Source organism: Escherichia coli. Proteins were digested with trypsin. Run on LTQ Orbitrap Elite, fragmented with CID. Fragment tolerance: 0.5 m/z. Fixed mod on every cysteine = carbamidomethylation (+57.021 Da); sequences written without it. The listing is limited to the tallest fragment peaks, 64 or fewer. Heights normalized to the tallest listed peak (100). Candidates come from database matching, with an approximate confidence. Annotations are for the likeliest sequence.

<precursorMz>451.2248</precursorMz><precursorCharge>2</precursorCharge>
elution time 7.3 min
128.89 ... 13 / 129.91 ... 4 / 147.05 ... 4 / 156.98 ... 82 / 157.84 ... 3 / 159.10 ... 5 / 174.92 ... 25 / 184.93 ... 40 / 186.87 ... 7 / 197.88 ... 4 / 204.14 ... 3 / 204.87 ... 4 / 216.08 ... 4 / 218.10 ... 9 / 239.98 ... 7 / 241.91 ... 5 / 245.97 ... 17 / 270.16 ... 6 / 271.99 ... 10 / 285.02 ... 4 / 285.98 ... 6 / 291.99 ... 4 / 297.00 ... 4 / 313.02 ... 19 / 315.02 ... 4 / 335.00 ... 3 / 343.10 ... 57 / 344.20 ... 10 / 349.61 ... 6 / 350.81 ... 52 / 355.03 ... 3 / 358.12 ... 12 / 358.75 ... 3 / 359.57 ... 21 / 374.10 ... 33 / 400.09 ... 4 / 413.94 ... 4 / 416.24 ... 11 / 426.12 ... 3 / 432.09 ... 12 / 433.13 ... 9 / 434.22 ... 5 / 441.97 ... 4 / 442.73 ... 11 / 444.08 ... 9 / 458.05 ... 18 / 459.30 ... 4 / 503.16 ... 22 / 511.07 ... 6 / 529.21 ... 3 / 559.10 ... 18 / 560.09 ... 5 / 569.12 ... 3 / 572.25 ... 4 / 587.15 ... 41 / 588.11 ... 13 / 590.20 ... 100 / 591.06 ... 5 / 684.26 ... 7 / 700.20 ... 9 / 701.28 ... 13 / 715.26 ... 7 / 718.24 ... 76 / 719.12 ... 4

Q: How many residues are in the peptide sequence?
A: The peptide is 8 residues long.

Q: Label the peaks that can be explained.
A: 174.92 = y1 | 271.99 = y2 | 343.10 = y3 | 458.05 = y4 | 587.15 = y5 | 715.26 = y6 | 358.12 = y6 2+ | 186.87 = b2 | 315.02 = b3 | 444.08 = b4 | 559.10 = b5 | 156.98 = y1-H2O | 569.12 = y5-H2O | 297.00 = b3-H2O | 426.12 = b4-H2O | 560.09 = b5 13C | 588.11 = y5 13C

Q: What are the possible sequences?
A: GEKEDAPR
Confidence in the match: 0.99
Not ruled out: none close